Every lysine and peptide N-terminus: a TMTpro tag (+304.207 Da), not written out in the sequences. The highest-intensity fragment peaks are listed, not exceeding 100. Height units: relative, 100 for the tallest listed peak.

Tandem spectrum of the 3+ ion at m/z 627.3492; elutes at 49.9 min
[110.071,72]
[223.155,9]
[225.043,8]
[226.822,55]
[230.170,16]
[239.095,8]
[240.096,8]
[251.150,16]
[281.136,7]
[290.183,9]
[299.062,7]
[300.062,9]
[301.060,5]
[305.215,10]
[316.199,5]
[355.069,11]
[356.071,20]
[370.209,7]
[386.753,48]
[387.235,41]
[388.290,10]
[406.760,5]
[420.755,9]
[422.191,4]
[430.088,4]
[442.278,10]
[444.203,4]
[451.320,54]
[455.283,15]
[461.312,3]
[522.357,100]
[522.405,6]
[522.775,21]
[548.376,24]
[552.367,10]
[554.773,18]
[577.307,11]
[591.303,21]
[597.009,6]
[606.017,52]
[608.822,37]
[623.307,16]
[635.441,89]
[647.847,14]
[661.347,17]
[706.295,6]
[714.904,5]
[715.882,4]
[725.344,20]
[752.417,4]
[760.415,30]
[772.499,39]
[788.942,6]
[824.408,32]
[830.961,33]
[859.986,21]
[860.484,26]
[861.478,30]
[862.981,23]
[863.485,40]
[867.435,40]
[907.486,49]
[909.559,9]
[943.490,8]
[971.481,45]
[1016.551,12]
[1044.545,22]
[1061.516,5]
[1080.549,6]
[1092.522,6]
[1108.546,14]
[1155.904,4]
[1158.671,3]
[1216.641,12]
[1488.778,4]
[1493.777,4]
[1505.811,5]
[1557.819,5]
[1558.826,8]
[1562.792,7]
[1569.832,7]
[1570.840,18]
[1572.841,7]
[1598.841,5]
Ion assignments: 451.320 y1 +K; 522.357 y2 +A; 635.441 y3 +L; 772.499 y4 +H; 386.753 y4^2; 909.559 y5 +H; 455.283 y5^2; 714.904 y10^2; 725.344 b4; 824.408 b5 +V; 971.481 b6 +F; 1108.546 b7 +H; 554.773 b7^2; 623.307 b8^2 +H; 661.347 b4-64; 760.415 b5-64; 907.486 b6-64; 1044.545 b7-64; 943.490 a6; 1080.549 a7; 606.017 precursor-64^3; 422.191 internal-FHH; 110.071 imm(H); 305.215 tag ion
Peptide: M(ox)GSEVFHHLAK
Confidence: confident
Competing matches: none
Monoisotopic mass: 1879.0271 Da | Error: -0.7 ppm | Intensity explained: 50% | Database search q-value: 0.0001 | Observed mass: 1879.026 Da | Order not shown by the fragments: G2-E4

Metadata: Proteins were proteolysed with trypsin. Mass spectrometer used: Orbitrap Fusion Lumos.